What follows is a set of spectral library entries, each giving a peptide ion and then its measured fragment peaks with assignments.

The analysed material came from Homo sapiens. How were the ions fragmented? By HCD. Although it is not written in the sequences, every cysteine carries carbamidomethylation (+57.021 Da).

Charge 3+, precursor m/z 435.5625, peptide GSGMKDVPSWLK
117.067 187 a2
120.081 84
129.103 525 y1-H2O
130.087 126 y1-NH3
145.062 180 b2
147.113 206 y1
159.092 241 imm(W)
171.114 59
173.130 82
175.120 120
185.093 68 internal PS
199.109 123
210.951 105
232.141 143
246.126 70 internal SW-CO
255.148 94
257.126 113
260.198 201 y2
272.176 139
274.119 192 internal SW
282.146 295
295.653 118
300.155 112
315.159 202
315.654 74
315.686 503 y5++
324.164 388
345.225 155
353.163 222 internal PSW-H2O
353.218 79
369.227 64
371.172 276 internal PSW
381.217 92
385.258 86
397.082 61
414.109 74
417.746 80
426.750 89
432.192 186 internal GMKD
446.283 145 y3
456.264 126
458.312 80
461.220 69 b5
466.249 72
472.290 800
484.256 89 internal PSWL
503.266 161
519.222 84
531.262 66
533.310 514 y4
543.294 156 y9-H2O++
558.237 189 b6-H2O
571.359 340
576.247 570 b6
580.816 79 y10++
612.354 171 y5-H2O
630.364 999 y5
647.324 76 a7
657.307 74 b7-H2O
672.408 117
675.315 250 b7
729.436 72 y6
743.443 71
844.460 99 y7
How sure: high